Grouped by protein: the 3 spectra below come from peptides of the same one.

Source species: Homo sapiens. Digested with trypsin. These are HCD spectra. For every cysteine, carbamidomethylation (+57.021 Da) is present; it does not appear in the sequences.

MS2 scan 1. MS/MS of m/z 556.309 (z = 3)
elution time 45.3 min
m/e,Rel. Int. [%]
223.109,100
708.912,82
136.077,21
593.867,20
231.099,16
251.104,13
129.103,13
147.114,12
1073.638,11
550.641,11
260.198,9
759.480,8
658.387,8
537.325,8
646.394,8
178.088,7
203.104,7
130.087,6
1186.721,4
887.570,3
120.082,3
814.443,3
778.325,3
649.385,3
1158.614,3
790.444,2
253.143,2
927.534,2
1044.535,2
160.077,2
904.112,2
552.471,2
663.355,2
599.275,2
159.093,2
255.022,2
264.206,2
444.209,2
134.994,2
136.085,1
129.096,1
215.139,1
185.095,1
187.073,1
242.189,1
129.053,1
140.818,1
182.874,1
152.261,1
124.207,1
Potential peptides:
  SYTELGEKLSWLLK (99%)
Fragment assignments:
147.114 y1
260.198 y2
646.394 y5
759.480 y6
887.570 y7
1073.638 y9
537.325 y9^2
1186.721 y10
593.867 y10^2
658.387 y11^2
708.912 y12^2
790.444 y13^2
251.104 b2
129.103 y1-H2O
130.087 y1-NH3
242.189 y2-H2O
649.385 y11-H2O^2
223.109 a2
187.073 int. GE
203.104 int. TE-CO
231.099 int. TE
136.077 Y immonium
159.093 W immonium

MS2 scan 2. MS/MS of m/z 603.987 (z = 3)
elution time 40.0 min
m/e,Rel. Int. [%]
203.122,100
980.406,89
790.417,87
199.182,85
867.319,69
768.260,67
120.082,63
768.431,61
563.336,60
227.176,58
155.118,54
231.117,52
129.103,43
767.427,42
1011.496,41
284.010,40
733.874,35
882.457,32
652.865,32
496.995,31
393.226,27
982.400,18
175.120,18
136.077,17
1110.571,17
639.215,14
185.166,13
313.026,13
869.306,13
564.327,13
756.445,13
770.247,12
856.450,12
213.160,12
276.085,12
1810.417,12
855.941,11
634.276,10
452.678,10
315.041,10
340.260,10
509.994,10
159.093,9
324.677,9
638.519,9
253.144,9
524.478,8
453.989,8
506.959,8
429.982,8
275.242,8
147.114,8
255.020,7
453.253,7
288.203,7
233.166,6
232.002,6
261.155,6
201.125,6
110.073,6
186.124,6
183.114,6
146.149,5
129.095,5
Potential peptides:
  VMLGGKNVEDGFGIAFR (99%)
Fragment assignments:
175.120 y1
393.226 y3
563.336 y5
767.427 y7
882.457 y8
1011.496 y9
1110.571 y10
733.874 y14^2
790.417 y15^2
855.941 y16^2
231.117 b2
203.122 a2
120.082 F immonium
856.450 y16^2 M+1

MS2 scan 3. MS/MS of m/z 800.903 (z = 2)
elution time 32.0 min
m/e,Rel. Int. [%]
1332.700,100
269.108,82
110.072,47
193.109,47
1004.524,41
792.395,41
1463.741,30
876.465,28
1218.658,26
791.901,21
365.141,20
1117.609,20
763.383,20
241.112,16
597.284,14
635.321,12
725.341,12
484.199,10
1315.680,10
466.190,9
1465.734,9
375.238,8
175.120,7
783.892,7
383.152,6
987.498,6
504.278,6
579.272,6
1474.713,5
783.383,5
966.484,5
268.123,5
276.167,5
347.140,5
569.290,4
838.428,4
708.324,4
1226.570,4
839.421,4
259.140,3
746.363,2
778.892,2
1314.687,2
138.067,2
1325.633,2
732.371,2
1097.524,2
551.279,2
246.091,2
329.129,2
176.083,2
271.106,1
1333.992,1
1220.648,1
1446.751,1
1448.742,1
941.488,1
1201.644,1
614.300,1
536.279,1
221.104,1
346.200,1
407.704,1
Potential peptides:
  HMNTLQLQMEVTR (99%)
Fragment assignments:
175.120 y1
276.167 y2
375.238 y3
504.278 y4
635.321 y5
763.383 y6
876.465 y7
1004.524 y8
1117.609 y9
1218.658 y10
1332.700 y11
1463.741 y12
732.371 y12^2
269.108 b2
383.152 b3
484.199 b4
597.284 b5
725.341 b6
838.428 b7
966.484 b8
1097.524 b9
1226.570 b10
1325.633 b11
259.140 y2-NH3
987.498 y8-NH3
1314.687 y11-H2O
1315.680 y11-NH3
365.141 b3-H2O
466.190 b4-H2O
579.272 b5-H2O
241.112 a2
569.290 a5
791.901 p-H2O^2
792.395 p-NH3^2
246.091 int. MN
329.129 int. MNT-H2O
347.140 int. MNT
110.072 H immonium

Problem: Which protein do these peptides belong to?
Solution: Zinc finger FYVE domain-containing protein 26 (ZFYVE26, Q68DK2).